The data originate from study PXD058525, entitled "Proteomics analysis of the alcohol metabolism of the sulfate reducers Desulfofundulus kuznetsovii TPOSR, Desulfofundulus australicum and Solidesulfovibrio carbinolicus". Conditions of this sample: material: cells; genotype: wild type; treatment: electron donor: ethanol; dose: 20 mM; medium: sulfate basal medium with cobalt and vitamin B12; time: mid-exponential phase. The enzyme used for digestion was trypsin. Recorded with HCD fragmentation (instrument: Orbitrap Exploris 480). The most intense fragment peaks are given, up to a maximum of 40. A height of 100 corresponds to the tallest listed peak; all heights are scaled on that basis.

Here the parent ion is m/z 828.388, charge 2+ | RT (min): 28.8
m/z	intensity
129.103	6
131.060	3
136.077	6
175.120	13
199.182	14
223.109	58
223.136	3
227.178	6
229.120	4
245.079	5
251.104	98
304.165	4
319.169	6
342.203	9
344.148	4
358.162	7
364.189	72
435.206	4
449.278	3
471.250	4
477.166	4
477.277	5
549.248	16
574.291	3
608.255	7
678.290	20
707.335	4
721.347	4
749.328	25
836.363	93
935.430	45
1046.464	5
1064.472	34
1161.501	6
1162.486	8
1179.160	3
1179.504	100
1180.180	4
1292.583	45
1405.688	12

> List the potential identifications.
SYLIDEVSAENMER
Conf.: 0.99

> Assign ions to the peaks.
136.077 = Y immonium, 175.120 = y1, 199.182 = internal LI-CO, 223.109 = a2, 227.178 = internal LI, 229.120 = internal ID, 245.079 = internal DE, 251.104 = b2, 304.165 = y2, 342.203 = internal LID, 344.148 = internal DEV, 358.162 = internal IDE, 364.189 = b3, 435.206 = y3, 449.278 = a4, 471.250 = internal LIDE, 477.277 = b4, 549.248 = y4, 574.291 = b5-H2O, 678.290 = y5, 721.347 = b6, 749.328 = y6, 836.363 = y7, 935.430 = y8, 1046.464 = y9-H2O, 1064.472 = y9, 1161.501 = y10-H2O, 1162.486 = y10-NH3, 1179.504 = y10, 1292.583 = y11, 1405.688 = y12